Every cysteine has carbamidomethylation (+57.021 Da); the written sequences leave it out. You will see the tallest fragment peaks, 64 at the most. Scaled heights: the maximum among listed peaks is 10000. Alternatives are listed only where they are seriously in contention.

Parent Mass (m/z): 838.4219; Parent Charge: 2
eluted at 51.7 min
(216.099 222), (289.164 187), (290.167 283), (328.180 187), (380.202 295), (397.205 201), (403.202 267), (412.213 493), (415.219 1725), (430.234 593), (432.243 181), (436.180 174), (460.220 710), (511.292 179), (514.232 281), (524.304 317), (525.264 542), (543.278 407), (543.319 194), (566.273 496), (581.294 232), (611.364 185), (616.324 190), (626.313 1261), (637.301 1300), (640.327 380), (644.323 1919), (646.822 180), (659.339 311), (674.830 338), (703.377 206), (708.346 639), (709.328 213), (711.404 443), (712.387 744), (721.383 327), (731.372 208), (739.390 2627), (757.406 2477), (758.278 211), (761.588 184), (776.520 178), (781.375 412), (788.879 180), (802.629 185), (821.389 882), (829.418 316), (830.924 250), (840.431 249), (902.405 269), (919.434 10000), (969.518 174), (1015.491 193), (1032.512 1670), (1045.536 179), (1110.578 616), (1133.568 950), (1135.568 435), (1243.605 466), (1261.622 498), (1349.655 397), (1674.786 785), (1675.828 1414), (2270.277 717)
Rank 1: VDLSQTLPNAAYNNR
Est. probability: 99%
Mods: none; Error: -2.0 ppm; Backbone bonds with an ion: 12 of 14; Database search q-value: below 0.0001
Fragment annotation:
| m/z | ion |
|---|---|
| 216.099 | internal SQ |
| 289.164 | y2 |
| 328.180 | b3 |
| 397.205 | b4-H2O |
| 403.202 | y3 |
| 415.219 | b4 |
| 460.220 | y8 2+ |
| 525.264 | b5-H2O |
| 543.278 | b5 |
| 566.273 | y4 |
| 616.324 | a6 |
| 626.313 | b6-H2O |
| 637.301 | y5 |
| 644.323 | b6 |
| 674.830 | y12 2+ |
| 708.346 | y6 |
| 731.372 | y13 2+ |
| 739.390 | b7-H2O |
| 757.406 | b7 |
| 788.879 | y14 2+ |
| 829.418 | parent-H2O 2+ |
| 902.405 | y8-NH3 |
| 919.434 | y8 |
| 1015.491 | y9-NH3 |
| 1032.512 | y9 |
| 1110.578 | b11 |
| 1133.568 | y10 |
| 1243.605 | y11-H2O |
| 1261.622 | y11 |
| 1675.828 | parent |

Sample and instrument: The sample is from Bos taurus. Recorded for this sample: strain: Holstein (donor dams); material: pooled embryos; setting: developed in vivo; time: 8-12 cell stage. Protease for the digest: trypsin. Instrument of acquisition: timsTOF Pro.